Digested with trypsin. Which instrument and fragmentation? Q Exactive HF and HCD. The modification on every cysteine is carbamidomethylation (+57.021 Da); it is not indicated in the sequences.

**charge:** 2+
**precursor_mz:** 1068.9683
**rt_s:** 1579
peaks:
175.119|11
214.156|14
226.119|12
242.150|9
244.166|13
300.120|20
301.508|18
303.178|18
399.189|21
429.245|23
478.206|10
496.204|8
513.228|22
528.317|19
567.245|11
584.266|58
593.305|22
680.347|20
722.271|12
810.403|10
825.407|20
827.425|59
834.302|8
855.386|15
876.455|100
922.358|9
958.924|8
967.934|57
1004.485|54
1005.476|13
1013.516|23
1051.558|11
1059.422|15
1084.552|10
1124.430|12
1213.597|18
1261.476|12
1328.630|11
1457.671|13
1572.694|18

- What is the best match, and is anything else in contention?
  SDPQHDEDEAHPVSPSFSR
ID confidence: 99%

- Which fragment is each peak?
  876.455 (y8) | 967.934 (y17²⁺) | 1013.516 (y9) | 593.305 (y5) | 300.120 (b3) | 680.347 (y6) | 1572.694 (y14) | 1213.597 (y11) | 855.386 (y15²⁺) | 1457.671 (y13) | 722.271 (internal PQHDED) | 226.119 (internal PQ) | 1261.476 (b11) | 175.119 (y1) | 1328.630 (y12) | 478.206 (internal DPQH) | 1084.552 (y10) | 958.924 (y17-H2O²⁺)

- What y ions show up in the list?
  y1, y5, y6, y8, y9, y10, y11, y12, y13, y14, y15 and y17.

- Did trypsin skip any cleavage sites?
  No missed sites.

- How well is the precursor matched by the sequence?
  The calculated m/z equals 1068.9645; accordingly, the error equals +3.6 ppm.

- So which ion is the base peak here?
  Peak m/z 876.455 -> y8: the last 8 residues (PVSPSFSR), charge 1+.